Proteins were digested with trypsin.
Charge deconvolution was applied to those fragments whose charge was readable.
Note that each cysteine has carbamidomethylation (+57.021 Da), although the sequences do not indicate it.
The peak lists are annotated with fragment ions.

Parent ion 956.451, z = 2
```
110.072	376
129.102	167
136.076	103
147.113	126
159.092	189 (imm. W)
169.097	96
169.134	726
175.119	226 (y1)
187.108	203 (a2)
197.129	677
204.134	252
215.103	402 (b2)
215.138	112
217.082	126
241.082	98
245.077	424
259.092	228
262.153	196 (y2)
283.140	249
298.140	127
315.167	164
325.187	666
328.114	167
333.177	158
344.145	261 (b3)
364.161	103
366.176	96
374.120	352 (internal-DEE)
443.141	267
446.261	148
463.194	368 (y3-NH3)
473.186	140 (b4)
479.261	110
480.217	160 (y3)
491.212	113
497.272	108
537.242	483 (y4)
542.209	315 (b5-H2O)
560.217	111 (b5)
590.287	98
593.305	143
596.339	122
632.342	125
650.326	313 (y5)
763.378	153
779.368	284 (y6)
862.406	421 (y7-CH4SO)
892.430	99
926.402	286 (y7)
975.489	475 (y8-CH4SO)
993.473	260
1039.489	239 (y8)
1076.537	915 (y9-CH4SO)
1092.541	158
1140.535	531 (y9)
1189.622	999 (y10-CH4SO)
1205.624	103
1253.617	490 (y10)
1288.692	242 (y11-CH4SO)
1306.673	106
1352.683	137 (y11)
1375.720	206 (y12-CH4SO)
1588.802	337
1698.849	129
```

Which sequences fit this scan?
  VDEESVLTLM[+15.9949]ELGW[+31.9898]SR (confidence 90%)

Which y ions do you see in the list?
y1, y2, y3, y4, y5, y6, y7, y8, y9, y10 and y11.